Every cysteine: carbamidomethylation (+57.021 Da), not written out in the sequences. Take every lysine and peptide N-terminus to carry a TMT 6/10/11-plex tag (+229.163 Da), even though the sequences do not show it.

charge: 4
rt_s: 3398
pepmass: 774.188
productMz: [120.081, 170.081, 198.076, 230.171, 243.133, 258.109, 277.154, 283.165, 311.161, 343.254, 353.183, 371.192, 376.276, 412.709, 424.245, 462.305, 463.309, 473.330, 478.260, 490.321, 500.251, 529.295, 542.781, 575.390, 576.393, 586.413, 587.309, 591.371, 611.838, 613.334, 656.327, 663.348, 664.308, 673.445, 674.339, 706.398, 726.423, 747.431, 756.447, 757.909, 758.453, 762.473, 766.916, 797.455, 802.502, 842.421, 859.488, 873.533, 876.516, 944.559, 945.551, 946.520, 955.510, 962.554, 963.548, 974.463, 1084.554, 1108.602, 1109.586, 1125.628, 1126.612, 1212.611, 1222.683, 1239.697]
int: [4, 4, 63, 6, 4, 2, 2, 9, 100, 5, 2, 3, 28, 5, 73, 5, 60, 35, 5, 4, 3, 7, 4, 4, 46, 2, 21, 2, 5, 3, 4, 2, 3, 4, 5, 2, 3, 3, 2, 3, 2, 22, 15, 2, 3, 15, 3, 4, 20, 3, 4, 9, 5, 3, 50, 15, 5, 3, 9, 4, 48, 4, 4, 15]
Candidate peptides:
1. NANPSELEQIVPSPAFILAAESLPK (almost certain, 99%)
Calculated monoisotopic mass: 3092.7163 Da | Matched intensity: 18% | Precursor neutral mass: 3092.723 Da | Residues the ladder does not order: N1-N3, P4-E6, I10-L18
Peak annotations:
120.081: imm(F)
230.171: whole tag
376.276: y1
473.330: y2
529.295: b3
586.413: y3
673.445: y4
802.502: y5
842.421: b6
873.533: y6
876.516: y15-NH3^2+
944.559: y7
955.510: b7
1084.554: b8
1212.611: b9

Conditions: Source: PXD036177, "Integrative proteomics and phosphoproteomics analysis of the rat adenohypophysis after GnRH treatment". The biological source of the sample is Rattus norvegicus. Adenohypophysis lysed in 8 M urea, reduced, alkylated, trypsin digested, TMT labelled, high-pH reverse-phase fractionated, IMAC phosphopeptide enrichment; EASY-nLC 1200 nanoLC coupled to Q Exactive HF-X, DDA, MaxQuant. Conditions of this sample: material: adenohypophysis; multiplexed conditions: negative control and GnRH (gonadorelin) treated. Proteolysis was carried out with trypsin. Fragmentation method: HCD.